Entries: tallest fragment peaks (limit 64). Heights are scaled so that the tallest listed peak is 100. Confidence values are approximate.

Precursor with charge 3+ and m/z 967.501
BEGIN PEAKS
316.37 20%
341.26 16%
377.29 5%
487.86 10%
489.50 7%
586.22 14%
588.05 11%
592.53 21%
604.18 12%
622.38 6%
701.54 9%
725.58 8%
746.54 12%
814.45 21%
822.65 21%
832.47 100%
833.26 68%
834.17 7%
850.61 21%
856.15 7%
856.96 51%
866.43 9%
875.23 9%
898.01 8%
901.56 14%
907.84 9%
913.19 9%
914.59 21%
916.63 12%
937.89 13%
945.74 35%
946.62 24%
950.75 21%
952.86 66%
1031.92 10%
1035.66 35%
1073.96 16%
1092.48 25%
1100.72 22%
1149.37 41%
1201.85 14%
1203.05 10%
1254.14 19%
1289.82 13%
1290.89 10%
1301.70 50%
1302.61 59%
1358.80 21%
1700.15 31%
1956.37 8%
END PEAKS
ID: ALIPSLEGRFEDEELQQILDDIQTK - 90%
Calculated monoisotopic mass: 2899.4815 Da | Share of listed intensity explained: 39% | Bond coverage: 9 of 24 | Protein match: DNA-directed RNA polymerase II subunit RPB4 (POLR2D, O15514) | Protein positions: 113-137 | Neutral mass: 2899.481 Da | Order taken from the database: A1-L2, P4-R9, F10-L15, L19-D20, I22-K25
Fragment assignments:
377.29,b4-H2O
489.50,y4
701.54,y6-H2O
832.47,y7
850.61,b15^2
914.59,b16^2
937.89,b9
945.74,y8
946.62,y8+i
1073.96,y9
1149.37,b20^2
1201.85,y10
1302.61,y22^2
1358.80,y23^2
1700.15,b15
1956.37,b17

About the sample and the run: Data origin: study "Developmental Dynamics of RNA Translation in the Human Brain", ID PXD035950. Species: Homo sapiens. Experimental condition: material: cerebral cortex; time: prenatal. Proteolysis: trypsin. How were the spectra acquired? On LTQ Orbitrap Velos, using CID. The fragment scans are low resolution (about ±0.5 m/z).